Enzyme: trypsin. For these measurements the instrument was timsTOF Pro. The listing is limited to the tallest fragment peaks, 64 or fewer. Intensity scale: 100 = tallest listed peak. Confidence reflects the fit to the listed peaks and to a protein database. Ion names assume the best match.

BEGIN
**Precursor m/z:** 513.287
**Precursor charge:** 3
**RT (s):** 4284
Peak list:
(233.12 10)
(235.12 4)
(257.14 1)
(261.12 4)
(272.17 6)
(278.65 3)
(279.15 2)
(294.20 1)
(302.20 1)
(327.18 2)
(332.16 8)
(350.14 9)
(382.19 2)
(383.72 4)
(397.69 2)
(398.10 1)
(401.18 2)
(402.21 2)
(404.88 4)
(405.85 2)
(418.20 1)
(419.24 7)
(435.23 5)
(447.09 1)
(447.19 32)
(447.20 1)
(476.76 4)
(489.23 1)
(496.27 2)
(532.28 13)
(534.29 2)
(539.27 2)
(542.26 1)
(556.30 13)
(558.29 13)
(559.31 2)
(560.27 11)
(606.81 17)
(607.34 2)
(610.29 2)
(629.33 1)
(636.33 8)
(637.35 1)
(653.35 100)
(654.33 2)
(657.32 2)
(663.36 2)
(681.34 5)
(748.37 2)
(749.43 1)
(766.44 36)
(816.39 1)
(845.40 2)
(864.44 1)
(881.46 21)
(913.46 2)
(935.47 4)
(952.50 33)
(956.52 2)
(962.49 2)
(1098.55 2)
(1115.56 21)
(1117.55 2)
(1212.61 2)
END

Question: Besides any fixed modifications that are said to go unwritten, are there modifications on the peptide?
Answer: Modifications to report: none.

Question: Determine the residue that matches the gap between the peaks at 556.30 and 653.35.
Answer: The residue matching the gap of 97.05 is proline (P), residue mass 97.05.

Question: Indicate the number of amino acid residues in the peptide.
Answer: The peptide has 13 residues.

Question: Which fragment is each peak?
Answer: 235.12 int. PH; 261.12 int. PY; 272.17 y2; 278.65 y4++; 327.18 y5++; 332.16 int. PYA; 350.14 int. YAD; 382.19 int. PHF; 383.72 y6++; 402.21 y3-NH3; 404.88 y10+++; 419.24 y3; 447.19 int. PYAD; 476.76 y8++; 539.27 y4-NH3; 556.30 y4; 558.29 y9++; 560.27 int. PYADI; 606.81 y10++; 636.33 y5-NH3; 653.35 y5; 663.36 y11++; 766.44 y6; 864.44 y7-NH3; 881.46 y7; 935.47 y8-NH3; 952.50 y8; 1098.55 y9-NH3; 1115.56 y9; 1212.61 y10

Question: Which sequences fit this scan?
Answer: IVIPYADIPHFPR
How sure: confident, 99%